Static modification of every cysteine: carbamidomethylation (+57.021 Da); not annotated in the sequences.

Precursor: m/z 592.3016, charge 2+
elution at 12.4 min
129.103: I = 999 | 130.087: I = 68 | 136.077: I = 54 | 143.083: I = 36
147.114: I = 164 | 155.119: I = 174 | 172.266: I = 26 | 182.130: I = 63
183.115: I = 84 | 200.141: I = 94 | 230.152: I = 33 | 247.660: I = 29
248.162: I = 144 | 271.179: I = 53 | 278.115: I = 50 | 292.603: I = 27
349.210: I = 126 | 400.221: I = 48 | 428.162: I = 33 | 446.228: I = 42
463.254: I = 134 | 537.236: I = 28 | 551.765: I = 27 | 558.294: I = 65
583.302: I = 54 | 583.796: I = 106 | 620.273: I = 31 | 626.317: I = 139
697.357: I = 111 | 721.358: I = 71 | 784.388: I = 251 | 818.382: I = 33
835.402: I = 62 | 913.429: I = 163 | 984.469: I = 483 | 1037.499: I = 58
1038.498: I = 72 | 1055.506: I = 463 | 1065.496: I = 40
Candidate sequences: {"KAAESAYNTTK": "99%"}
Precursor error: +0.5 ppm | Matched intensity: 91% | Bonds covered: 10 of 10 | Protein: Perilipin-4-like isoform X1 (LOC113502218, A0A7E5WFK9) | Organism: Trichoplusia ni | Precursor neutral mass: 1182.589 Da
Peak annotations: 147.114 (y1) | 248.162 (y2) | 349.210 (y3) | 463.254 (y4) | 626.317 (y5) | 697.357 (y6) | 784.388 (y7) | 913.429 (y8) | 984.469 (y9) | 1055.506 (y10) | 200.141 (b2) | 271.179 (b3) | 400.221 (b4) | 558.294 (b6) | 721.358 (b7) | 835.402 (b8) | 1037.499 (b10) | 129.103 (y1-H2O) | 130.087 (y1-NH3) | 230.152 (y2-H2O) | 446.228 (y4-NH3) | 182.130 (b2-H2O) | 183.115 (b2-NH3) | 818.382 (b8-NH3) | 583.302 (prec-H2O^2) | 583.796 (prec-NH3^2) | 143.083 (internal AA) | 278.115 (internal YN) | 136.077 (immonium Y) | 1038.498 (b10 M+1)

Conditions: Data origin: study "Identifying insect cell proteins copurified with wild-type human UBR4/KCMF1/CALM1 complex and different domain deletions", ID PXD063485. This sample is of Trichoplusia ni origin. The peptides come from proteins digested with trypsin. Spectra from Orbitrap Exploris 480, fragmentation method HCD.